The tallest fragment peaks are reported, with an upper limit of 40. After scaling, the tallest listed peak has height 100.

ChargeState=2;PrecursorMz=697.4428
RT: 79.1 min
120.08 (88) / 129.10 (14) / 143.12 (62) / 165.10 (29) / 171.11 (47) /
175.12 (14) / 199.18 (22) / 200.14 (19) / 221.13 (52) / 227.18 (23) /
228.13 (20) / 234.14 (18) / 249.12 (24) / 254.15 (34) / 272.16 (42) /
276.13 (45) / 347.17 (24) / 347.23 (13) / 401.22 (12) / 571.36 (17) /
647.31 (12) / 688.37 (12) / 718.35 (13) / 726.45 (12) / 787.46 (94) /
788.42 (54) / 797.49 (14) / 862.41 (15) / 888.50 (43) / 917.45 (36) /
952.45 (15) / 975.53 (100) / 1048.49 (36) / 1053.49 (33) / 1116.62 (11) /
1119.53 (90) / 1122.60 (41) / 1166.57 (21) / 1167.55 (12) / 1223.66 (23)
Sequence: LIEIKAPEVILR, probability 0.90
Theoretical neutral mass: 1392.8704 Da
Precursor mass error: +0.4 ppm
Intensity explained: 7%
Fragment annotation: 227.18 (b2) | 199.18 (a2) | 797.49 (y7) | 175.12 (y1) | 726.45 (y6)

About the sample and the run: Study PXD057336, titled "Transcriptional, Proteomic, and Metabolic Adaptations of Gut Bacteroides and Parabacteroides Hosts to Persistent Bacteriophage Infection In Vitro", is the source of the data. Enzyme: trypsin. Peptides were fragmented with HCD and the spectra were recorded on Orbitrap Exploris 480.